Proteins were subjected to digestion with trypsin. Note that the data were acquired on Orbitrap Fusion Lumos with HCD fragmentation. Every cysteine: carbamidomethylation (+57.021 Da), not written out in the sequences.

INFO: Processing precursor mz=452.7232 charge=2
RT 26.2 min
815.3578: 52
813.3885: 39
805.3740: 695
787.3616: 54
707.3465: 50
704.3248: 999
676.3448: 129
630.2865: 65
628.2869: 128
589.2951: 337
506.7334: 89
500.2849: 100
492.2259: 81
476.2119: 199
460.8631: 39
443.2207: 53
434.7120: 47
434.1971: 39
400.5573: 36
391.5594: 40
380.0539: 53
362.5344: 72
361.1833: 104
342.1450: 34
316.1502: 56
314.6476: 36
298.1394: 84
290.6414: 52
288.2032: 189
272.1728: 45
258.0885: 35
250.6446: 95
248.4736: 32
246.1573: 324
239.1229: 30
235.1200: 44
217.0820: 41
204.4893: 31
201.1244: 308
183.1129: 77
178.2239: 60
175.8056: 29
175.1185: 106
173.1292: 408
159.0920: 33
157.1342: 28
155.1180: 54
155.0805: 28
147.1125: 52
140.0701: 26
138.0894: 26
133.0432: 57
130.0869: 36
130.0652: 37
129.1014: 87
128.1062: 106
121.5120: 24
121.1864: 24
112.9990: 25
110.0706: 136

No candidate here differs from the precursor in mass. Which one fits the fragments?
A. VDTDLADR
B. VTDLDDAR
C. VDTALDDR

B, that is, VTDLDDAR.

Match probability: 0.99
Peak annotations:
y6: 704.3248
y7: 805.3740
a2: 173.1292
y5: 589.2951
y2: 246.1573
b2: 201.1244
y4: 476.2119
y1: 175.1185
y3: 361.1833
b3-H2O: 298.1394
b2-H2O: 183.1129
b3: 316.1502
y7-H2O: 787.3616
int TD: 217.0820